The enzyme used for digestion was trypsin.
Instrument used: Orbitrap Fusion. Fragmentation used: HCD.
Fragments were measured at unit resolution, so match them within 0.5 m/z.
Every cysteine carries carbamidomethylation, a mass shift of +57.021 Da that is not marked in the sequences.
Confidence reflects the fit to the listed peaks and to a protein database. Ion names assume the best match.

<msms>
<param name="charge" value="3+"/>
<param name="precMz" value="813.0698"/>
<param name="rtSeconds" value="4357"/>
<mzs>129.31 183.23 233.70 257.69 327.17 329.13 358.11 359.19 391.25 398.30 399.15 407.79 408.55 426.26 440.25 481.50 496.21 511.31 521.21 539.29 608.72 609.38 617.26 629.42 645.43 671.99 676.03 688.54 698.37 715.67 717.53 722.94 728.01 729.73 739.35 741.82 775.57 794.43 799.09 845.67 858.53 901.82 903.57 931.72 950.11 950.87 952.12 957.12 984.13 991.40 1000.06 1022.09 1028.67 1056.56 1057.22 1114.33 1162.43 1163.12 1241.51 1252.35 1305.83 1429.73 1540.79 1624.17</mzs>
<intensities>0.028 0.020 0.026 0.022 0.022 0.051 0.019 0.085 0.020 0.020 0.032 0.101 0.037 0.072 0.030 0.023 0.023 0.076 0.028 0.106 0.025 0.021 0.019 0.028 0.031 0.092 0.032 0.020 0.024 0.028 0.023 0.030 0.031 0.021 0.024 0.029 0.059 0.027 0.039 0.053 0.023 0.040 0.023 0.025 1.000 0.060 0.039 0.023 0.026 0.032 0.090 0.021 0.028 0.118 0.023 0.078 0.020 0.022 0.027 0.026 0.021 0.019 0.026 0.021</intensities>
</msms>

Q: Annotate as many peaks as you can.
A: 950.11 (y(19) 2+) | 1056.56 (y(22) 2+) | 539.29 (b(6)) | 407.79 (y(7) 2+) | 671.99 (y(13) 2+) | 359.19 (y(3)) | 1114.33 (y(23) 2+) | 440.25 (b(5)) | 521.21 (b(6)-H2O) | 1162.43 (y(24) 2+) | 183.23 (a(2))

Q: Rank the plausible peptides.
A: LPDGGVPSEGADAEAAADRIADIAR [secure]

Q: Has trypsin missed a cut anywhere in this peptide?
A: Yes, 1: after R19.

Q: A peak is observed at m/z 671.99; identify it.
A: m/z 671.99: y(13) 2+, the last 13 residues (AEAAADRIADIAR), charge 2+.

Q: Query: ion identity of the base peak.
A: Ion: y(19) 2+. m/z: 950.11. Corresponds to the last 19 residues (PSEGADAEAAADRIADIAR), charge 2+.

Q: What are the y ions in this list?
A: y3, y7, y13, y19, y22, y23 and y24.